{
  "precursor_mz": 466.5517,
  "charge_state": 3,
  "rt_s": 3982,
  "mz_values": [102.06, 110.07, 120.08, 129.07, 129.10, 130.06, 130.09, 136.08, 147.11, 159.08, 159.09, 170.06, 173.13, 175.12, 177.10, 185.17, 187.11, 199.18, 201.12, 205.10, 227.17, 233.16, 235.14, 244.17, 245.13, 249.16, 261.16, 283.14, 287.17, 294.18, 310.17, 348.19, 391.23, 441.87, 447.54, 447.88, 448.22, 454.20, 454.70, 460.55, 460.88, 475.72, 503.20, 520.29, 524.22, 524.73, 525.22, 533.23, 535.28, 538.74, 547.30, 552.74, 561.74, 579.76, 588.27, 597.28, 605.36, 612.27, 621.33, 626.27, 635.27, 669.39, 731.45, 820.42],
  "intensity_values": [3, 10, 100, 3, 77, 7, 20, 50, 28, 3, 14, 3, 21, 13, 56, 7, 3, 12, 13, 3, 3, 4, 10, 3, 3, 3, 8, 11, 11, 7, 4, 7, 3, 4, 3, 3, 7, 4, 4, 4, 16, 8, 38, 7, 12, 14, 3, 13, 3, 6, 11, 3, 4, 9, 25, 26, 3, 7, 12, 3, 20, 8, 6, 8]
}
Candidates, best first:
* GFKDQIYDVFK with a calcium ion in place of two protons (+37.947 Da) (unlocalised), highly likely, 90%
Measured neutral mass: 1396.633 Da
Identified fragments:
120.08,imm F
129.10,y1-H2O
130.09,y1-NH3
136.08,imm Y
147.11,y1
177.10,a2
205.10,b2
294.18,y2
447.54,y10+++
447.88,y10+++ isotope
448.22,b4
460.55,prec-H2O+++
460.88,prec-NH3+++
475.72,y7++
503.20,b8++
524.22,y8-H2O++
524.73,y8-H2O++ isotope
533.23,y8++
552.74,b9++
588.27,y9-H2O++
597.28,y9++
626.27,b10++

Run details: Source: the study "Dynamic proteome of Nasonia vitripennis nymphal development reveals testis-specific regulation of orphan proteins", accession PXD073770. The material is from Nasonia vitripennis. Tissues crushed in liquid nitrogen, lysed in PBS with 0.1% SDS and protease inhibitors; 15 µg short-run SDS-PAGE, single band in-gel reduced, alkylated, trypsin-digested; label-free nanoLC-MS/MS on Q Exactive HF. The protease used was trypsin. MS instrument: Q Exactive HF.